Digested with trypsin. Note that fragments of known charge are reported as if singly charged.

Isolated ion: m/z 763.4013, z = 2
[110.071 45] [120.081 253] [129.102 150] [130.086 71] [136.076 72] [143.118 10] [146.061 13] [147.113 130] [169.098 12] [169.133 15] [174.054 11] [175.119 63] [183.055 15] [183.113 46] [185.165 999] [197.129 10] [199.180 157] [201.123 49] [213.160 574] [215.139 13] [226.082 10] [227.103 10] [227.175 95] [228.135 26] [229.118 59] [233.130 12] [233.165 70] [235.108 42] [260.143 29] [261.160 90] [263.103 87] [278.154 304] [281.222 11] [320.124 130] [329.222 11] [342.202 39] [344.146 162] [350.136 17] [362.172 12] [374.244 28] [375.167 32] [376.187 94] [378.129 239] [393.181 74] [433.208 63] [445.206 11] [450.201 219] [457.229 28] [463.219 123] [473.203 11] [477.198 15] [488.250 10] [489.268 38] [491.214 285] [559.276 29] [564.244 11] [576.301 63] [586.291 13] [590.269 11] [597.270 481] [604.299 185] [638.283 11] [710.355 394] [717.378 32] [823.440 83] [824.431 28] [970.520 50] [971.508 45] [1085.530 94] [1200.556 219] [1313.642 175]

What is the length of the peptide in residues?
A total of 13 residues.

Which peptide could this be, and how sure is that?
VLLDDFIIFGDMK
Confidence: almost certain, 99%
Runners-up: none

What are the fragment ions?
- y1+, 147.11
- y2+, 278.15
- y3+, 393.18
- y4+, 450.20
- y5+, 597.27
- y6+, 710.36
- y7+, 823.44
- y9+, 1085.53
- y10+, 1200.56
- y11+, 1313.64
- b2+, 213.16
- y1-H2O+, 129.10
- y1-NH3+, 130.09
- y2-H2O+, 260.14
- y3-H2O+, 375.17
- a2+, 185.17
- internal LL-CO, 199.18
- internal LD-CO, 201.12
- internal LL, 227.18
- internal LD, 229.12
- internal FI-CO, 233.17
- internal DF-CO, 235.11
- internal FI, 261.16
- internal DF, 263.10
- internal FGD, 320.12
- internal LLD, 342.20
- internal LDD, 344.15
- internal FII, 374.24
- internal DFI, 376.19
- internal DDF, 378.13
- internal IFGD, 433.21
- internal LLDD, 457.23
- internal DFII, 489.27
- internal LDDF, 491.21
- Imm-F, 120.08

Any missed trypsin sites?
There are none.

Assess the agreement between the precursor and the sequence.
Calculated m/z 763.4022 implies an error of -1.2 ppm.

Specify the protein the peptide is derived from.
TP53-binding protein 1 isoform X1 (LOC118274254, A0A9R0EP18, Spodoptera frugiperda), residues 719 to 731; the same sequence is also encoded elsewhere (other genes: 2).